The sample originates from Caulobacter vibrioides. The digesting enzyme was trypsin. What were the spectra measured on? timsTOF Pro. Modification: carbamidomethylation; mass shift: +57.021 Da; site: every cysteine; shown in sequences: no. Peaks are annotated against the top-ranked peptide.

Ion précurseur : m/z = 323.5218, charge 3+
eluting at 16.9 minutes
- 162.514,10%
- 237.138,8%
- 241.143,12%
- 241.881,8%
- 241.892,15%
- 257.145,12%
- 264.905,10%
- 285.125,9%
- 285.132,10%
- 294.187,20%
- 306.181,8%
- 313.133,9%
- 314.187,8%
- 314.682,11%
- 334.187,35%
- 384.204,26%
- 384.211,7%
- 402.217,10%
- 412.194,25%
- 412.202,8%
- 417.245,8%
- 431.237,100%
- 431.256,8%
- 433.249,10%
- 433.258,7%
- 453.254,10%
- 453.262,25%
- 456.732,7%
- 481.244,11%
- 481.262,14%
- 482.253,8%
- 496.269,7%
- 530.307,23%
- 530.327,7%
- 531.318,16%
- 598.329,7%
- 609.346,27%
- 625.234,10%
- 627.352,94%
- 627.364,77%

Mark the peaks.
294.187 [y2+], 431.237 [y3+], 530.307 [y4+], 627.364 [y5+], 314.187 [y5++], 257.145 [y4-NH3++], 334.187 [internal PVH], 384.204 [internal VHF], 433.258 [internal VPVH], 481.262 [internal PVHF]

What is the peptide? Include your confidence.
* IEVPVHFK - high